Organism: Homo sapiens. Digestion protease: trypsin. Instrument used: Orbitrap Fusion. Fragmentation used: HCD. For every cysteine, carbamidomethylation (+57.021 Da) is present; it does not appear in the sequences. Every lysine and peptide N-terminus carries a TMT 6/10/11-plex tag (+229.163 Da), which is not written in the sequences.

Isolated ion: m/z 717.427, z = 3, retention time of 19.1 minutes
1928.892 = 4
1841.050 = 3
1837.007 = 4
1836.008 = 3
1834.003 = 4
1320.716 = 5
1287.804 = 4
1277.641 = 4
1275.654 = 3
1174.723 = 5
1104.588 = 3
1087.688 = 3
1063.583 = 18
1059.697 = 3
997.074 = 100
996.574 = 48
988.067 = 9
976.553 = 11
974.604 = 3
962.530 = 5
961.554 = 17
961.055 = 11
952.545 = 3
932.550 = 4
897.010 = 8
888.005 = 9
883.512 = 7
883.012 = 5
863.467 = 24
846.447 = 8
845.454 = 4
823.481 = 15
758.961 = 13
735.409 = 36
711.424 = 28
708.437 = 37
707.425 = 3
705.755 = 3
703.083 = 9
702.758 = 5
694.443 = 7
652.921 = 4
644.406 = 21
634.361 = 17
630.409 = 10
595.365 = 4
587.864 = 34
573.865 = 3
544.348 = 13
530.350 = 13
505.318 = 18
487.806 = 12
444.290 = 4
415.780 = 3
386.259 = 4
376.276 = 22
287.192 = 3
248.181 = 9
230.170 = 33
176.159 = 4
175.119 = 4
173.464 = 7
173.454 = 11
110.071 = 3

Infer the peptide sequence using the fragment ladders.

Precursor (3+) at m/z 717.427: neutral mass 2149.259 Da.

y series, read from the C-terminus, beginning at water plus a proton (19.018):
y1 376.276: +357.258 = K(+229.16)
y2 505.318: +129.042 = E
y3 634.361: +129.043 = E
y4 735.409: +101.048 = T
y5 863.467: +128.058 = Q
y6 976.553: +113.086 = L/I
y7 1063.583: +87.030 = S
y(n) 1320.716: +257.133 = a gap, perhaps A + W, or R + T
Delta mass, final y ion to intact peptide (MH+): 829.55 = a gap, not read here

Starting from a proton (1.007), the b series reads from the N-terminus:
b1 287.192: +286.185 = G with the terminal +229.16
b2 386.259: +99.067 = V
b(n) 974.604: +588.345 = a gap, not read here
b(n) 1087.688: +113.084 = L/I
b(n) 1174.723: +87.035 = S
b(n) 1287.804: +113.081 = L/I

b 386.259 plus y 1320.716 differs from the neutral mass plus two protons by 444.30 = a gap, perhaps K(+229.16) + S
b 974.604 plus y 1320.716 differs from the neutral mass plus two protons by 144.05 = a gap, perhaps G + S

These singly charged ions give only part of the sequence: GV[gap 444.30][gap 144.05]LSLQTEEK. L is written for L/I.

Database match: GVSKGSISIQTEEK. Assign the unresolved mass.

SK(tmt) weighs 444.290, for the gap of 444.30.
GS weighs 144.053, for the gap of 144.05.
Peptide mass: 2149.256 Da (calculated).

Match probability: 0.99
Peak identities: 230.170 (tag ion) | 287.192 (b1) | 376.276 (y1) | 386.259 (b2) | 415.780 (b4^2+) | 444.290 (b5^2+) | 487.806 (b6^2+) | 505.318 (y2) | 544.348 (b7^2+) | 587.864 (b8^2+) | 634.361 (y3) | 644.406 (b9^2+) | 708.437 (b10^2+) | 711.424 (p-H2O^3+) | 735.409 (y4) | 758.961 (b11^2+) | 823.481 (b12^2+) | 845.454 (y5-H2O) | 846.447 (y5-NH3) | 863.467 (y5) | 883.012 (y12^2+) | 883.512 (y12^2+ isotope) | 888.005 (b13^2+) | 932.550 (y13^2+) | 974.604 (b6) | 976.553 (y6) | 1059.697 (a7) | 1063.583 (y7) | 1087.688 (b7) | 1174.723 (b8) | 1287.804 (b9) | 1320.716 (y10)